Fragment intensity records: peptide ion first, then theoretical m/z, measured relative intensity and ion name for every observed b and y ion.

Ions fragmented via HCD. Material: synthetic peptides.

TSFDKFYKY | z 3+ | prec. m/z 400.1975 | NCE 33
(182.081 : 77) (y1)|(189.087 : 30) (b2)|(310.176 : 100) (y2)|(374.705 : 9) (y5++)|(432.219 : 14) (y6++)|(451.182 : 2) (b4)|
(473.239 : 37) (y3)|(505.753 : 14) (y7++)|(549.269 : 12) (y8++)|(620.308 : 25) (y4)|(748.403 : 20) (y5)|(863.430 : 28) (y6)

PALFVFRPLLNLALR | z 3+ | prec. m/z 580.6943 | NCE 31
(169.097 : 77) (b2)|(175.119 : 8) (y1)|(282.181 : 28) (b3)|(359.240 : 2) (y3)|(416.247 : 3) (b7++)|(429.250 : 6) (b4)|
(455.298 : 2) (y8++)|(472.324 : 2) (y4)|(528.318 : 2) (b5)|(533.348 : 4) (y9++)|(586.367 : 4) (y5)|(606.882 : 27) (y10++)|
(634.879 : 1) (b11++)|(656.417 : 44) (y11++)|(699.451 : 2) (y6)|(729.951 : 92) (y12++)|(786.493 : 100) (y13++)|(822.011 : 69) (y14++)|
(909.588 : 7) (y8)

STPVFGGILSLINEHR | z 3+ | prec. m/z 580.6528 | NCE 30
(175.119 : 7) (y1)|(189.087 : 33) (b2)|(278.135 : 4) (y4++)|(312.178 : 9) (y2)|(334.677 : 7) (y5++)|(391.219 : 5) (y6++)|
(434.735 : 9) (y7++)|(441.220 : 5) (y3)|(491.277 : 7) (y8++)|(555.263 : 35) (y4)|(576.330 : 5) (y10++)|(604.841 : 22) (y11++)|
(668.347 : 27) (y5)|(678.375 : 100) (y12++)|(727.909 : 18) (y13++)|(776.436 : 76) (y14++)|(781.432 : 11) (y6)|(868.464 : 24) (y7)|
(981.548 : 15) (y8)|(1208.675 : 4) (y11)|(1355.743 : 5) (y12)

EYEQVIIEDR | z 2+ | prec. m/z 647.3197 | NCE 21
(175.119 : 4) (y1)|(290.146 : 12) (y2)|(293.113 : 13) (b2)|(419.188 : 42) (y3)|(422.156 : 8) (b3)|(436.745 : 5) (y7++)|
(501.267 : 9) (y8++)|(532.273 : 66) (y4)|(550.214 : 8) (b4)|(582.798 : 4) (y9++)|(645.357 : 100) (y5)|(649.283 : 23) (b5)|
(744.425 : 30) (y6)|(762.367 : 10) (b6)|(872.484 : 23) (y7)|(875.451 : 5) (b7)|(1001.526 : 21) (y8)|(1004.494 : 1) (b8)